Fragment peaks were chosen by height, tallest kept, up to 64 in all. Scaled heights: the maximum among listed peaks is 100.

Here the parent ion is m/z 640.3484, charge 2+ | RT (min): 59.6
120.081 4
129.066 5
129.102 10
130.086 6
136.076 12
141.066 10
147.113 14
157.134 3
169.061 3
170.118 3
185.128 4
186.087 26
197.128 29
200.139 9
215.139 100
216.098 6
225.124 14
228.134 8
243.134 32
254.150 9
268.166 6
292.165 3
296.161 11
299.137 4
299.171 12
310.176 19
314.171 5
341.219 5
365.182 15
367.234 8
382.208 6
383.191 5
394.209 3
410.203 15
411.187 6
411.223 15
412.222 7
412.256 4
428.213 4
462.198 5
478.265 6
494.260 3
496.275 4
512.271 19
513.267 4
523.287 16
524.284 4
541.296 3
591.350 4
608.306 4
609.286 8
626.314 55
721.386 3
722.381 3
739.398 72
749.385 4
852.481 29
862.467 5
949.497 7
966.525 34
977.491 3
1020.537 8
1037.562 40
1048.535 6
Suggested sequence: ELANLLNTTYK
How sure: almost certain, 99%
PTMs: none | Formula: C57H94N14O19 | Mass error: +0.2 ppm | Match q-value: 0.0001 | Protein's organism: Dehalobacter restrictus | Order not fixed by the main ion series: E1-L2
Assignments:
120.081 4 n/a
129.066 5 n/a
129.102 10 y1-H2O
130.086 6 y1-NH3
136.076 12 imm(Y)
141.066 10 n/a
147.113 14 y1
157.134 3 internal-LA-CO
169.061 3 n/a
170.118 3 n/a
185.128 4 internal-LA
186.087 26 internal-AN
197.128 29 n/a
200.139 9 internal-NL-CO
215.139 100 a2
216.098 6 internal-NT
225.124 14 b2-H2O
228.134 8 internal-NL
243.134 32 b2
254.150 9 n/a
268.166 6 n/a
292.165 3 y2-H2O
296.161 11 b3-H2O
299.137 4 n/a
299.171 12 internal-LAN
310.176 19 y2
314.171 5 b3
341.219 5 internal-NLL
365.182 15 n/a
367.234 8 n/a
382.208 6 n/a
383.191 5 n/a
394.209 3 n/a
410.203 15 b4-H2O
411.187 6 b4-NH3
411.223 15 y3
412.222 7 n/a
412.256 4 internal-LANL
428.213 4 b4
462.198 5 n/a
478.265 6 n/a
494.260 3 y4-H2O
496.275 4 n/a
512.271 19 y4
513.267 4 n/a
523.287 16 b5-H2O
524.284 4 n/a
541.296 3 b5
591.350 4 n/a
608.306 4 y5-H2O
609.286 8 y5-NH3
626.314 55 y5
721.386 3 y6-H2O
722.381 3 n/a
739.398 72 y6
749.385 4 n/a
852.481 29 y7
862.467 5 n/a
949.497 7 y8-NH3
966.525 34 y8
977.491 3 n/a
1020.537 8 y9-NH3
1037.562 40 y9
1048.535 6 n/a

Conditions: Source organism: Dehalobacter restrictus. Proteins were proteolysed with trypsin. Instrument: Orbitrap Exploris 480; fragmentation: HCD.